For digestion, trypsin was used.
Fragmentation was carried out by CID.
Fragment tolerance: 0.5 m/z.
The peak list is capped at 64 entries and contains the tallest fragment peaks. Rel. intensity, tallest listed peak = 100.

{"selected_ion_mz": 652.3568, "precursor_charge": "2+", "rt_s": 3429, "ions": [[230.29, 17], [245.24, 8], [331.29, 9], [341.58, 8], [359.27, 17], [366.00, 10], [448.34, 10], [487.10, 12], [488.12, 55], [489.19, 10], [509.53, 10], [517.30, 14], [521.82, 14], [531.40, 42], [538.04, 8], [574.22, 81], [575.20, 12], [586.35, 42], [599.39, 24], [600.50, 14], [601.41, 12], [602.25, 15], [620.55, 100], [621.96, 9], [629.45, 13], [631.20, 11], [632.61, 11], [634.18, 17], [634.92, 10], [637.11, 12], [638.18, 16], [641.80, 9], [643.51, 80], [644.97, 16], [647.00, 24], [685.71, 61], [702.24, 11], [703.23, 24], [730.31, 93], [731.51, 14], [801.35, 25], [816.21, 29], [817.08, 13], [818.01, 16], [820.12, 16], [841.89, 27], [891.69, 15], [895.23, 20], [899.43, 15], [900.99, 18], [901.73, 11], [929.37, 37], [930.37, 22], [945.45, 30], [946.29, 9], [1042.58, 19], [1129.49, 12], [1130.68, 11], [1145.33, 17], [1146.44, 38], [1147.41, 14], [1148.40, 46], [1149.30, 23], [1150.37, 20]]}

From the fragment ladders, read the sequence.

The precursor, m/z 652.3568 with charge state 2+, has neutral mass 1302.699 Da.

y ladder from the C-terminus, baseline water + proton = 19.018:
y? 574.22: +555.20 = a stretch that the mass alone does not identify
y? 703.23: +129.01 = E
y? 816.21: +112.98 = L/I
y? 945.45: +129.24 = E
End of the y ladder to MH+: 358.26 = E with the terminal +229.16

b ions, from the N-terminus, starting at a proton (1.007):
b2 488.12: +487.11 = tentatively E + E, after taking off the terminal +229.16
b4 730.31: +242.19 = a gap (could be E + L/I, or N + Q, in either order)
b5 801.35: +71.04 = A
b6 929.37: +128.02 = Q
b7 1042.58: +113.21 = L/I
b8 1129.49: +86.91 = S
Final b -> MH+ less water: 156.21 = R

The peptide comes out as (tmt)-EELEAQLSR, calculated mass 1302.698 Da. The ladders do not distinguish L from I.

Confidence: 0.99
Fragment annotation: 488.12 b2, 489.19 b2 isotope, 574.22 y5, 575.20 y5 isotope, 643.51 p-H2O++, 703.23 y6, 730.31 b4, 731.51 b4 isotope, 801.35 b5, 816.21 y7, 817.08 y7 isotope, 929.37 b6, 930.37 b6 isotope, 945.45 y8, 946.29 y8 isotope, 1042.58 b7, 1129.49 b8